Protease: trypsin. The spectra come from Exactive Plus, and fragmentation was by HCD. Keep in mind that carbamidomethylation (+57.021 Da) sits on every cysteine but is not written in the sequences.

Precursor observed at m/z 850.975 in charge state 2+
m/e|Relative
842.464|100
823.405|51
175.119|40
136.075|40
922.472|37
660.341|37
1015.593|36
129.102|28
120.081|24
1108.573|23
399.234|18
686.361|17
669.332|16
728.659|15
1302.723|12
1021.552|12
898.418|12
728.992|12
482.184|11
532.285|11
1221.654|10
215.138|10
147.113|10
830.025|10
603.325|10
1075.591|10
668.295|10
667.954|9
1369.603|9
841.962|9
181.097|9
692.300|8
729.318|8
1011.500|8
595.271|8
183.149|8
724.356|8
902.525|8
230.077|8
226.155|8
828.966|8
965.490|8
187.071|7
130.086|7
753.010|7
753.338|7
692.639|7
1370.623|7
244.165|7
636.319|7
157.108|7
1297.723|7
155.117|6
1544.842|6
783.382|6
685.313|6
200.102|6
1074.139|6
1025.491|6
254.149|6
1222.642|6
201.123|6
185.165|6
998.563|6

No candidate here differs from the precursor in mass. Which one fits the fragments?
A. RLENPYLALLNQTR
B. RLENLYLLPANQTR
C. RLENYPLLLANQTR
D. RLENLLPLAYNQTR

Candidate B. Matched fragment ions of the b and y series: 5 for A, 8 for B, 5 for C and 6 for D.

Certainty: 99%
What each peak is:
precursor-NH3^2 842.464
y1 175.119
Y immonium 136.075
b8 1015.593
b3 399.234
y6 686.361
y6-NH3 669.332
y11 1302.723
y9 1075.591
precursor-H2O^2 841.962
y1-H2O 157.108
b11 1297.723
y13 1544.842
b8-NH3 998.563